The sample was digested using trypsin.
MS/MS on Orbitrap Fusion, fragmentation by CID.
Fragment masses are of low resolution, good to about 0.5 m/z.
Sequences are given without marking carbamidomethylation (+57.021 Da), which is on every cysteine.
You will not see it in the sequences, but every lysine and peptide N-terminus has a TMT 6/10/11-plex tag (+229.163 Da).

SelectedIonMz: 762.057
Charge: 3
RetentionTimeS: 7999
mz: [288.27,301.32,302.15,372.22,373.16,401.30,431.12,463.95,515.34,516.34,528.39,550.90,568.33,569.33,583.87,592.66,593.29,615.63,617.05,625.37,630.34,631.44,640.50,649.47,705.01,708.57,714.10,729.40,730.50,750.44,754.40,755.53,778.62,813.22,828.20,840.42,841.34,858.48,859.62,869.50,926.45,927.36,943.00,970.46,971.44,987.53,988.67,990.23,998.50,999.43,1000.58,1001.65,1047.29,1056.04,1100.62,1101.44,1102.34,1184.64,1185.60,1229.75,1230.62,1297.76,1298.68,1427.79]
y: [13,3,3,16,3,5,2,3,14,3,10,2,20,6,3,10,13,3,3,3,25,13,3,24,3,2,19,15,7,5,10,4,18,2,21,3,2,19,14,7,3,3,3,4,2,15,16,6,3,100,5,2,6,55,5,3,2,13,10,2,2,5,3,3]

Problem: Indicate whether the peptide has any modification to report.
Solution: No, there is none to report.

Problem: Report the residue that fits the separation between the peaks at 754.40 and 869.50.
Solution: The interval measures 115.10 and matches aspartate (D), residue mass 115.03.

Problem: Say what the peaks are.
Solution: 288.27 y2 | 301.32 b1 | 372.22 b2 | 373.16 b2 13C | 401.30 y3 | 515.34 y4 | 516.34 y4 13C | 528.39 b9++ | 550.90 y9++ | 568.33 b4 | 569.33 b4 13C | 583.87 b10-H2O++ | 593.29 b10++ | 625.37 b5 | 630.34 y5 | 631.44 y5 13C | 640.50 b11-H2O++ | 649.47 b11++ | 705.01 b12-H2O++ | 708.57 y12++ | 714.10 b12++ | 729.40 y6 | 730.50 y6 13C | 754.40 b6 | 755.53 b6 13C | 778.62 b13++ | 828.20 b14++ | 840.42 y7-H2O | 858.48 y7 | 869.50 b7 | 926.45 b8 | 970.46 y8-NH3 | 971.44 y8-NH3 13C | 987.53 y8 | 999.43 b17++ | 1100.62 y9 | 1101.44 y9 13C | 1184.64 b10 | 1185.60 b10 13C | 1229.75 y10 | 1230.62 y10 13C | 1297.76 b11 | 1298.68 b11 13C

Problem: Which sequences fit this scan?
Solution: AAPVGEDGEELEEVDNLLR
Certainty: very strong, 99%

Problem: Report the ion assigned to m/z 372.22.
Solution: The signal at m/z 372.22 is annotated b2: the first 2 residues (AA), charge 1+.

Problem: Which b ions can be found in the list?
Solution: b1, b2, b4, b5, b6, b7, b8, b9, b10, b11, b12, b13, b14 and b17.

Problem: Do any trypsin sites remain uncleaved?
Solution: None were missed.

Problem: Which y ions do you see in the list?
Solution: y2, y3, y4, y5, y6, y7, y8, y9, y10 and y12.